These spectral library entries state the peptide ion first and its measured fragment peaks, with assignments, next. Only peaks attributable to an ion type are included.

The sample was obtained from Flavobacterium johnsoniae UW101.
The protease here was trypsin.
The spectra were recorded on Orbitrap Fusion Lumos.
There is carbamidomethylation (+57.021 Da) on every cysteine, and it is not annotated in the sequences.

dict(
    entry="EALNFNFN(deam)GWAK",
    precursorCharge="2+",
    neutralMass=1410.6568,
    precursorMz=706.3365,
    ms2=[(201.0870,100,"b2"),(576.2783,93,"y5"),(837.3901,80,"y7"),(461.2512,78,"y4"),(984.4587,67,"y8"),(723.3466,62,"y6"),(173.0920,56,"a2"),(1098.5011,55,"y9"),(228.1344,53,"internal-LN"),(218.1499,37,"y2"),(147.1126,35,"y1"),(183.0764,35,"b2-H2O"),(296.1610,31,"b3-H2O"),(262.1186,30,"internal-NF"),(129.1021,29,"y1-H2O"),(404.2296,27,"y3"),(820.3647,21,"y7-NH3"),(1081.4735,20,"y9-NH3"),(234.1239,19,"internal-NF-CO"),(557.2719,16,"b5-H2O"),(200.1394,15,"y2-H2O"),(314.1719,14,"b3"),(185.1288,12,"internal-AL"),(430.1724,12,"internal-N(deam)GWA"),(1211.5841,12,"y10"),(410.2043,12,"b4-H2O")]
)
Probability correct: 99%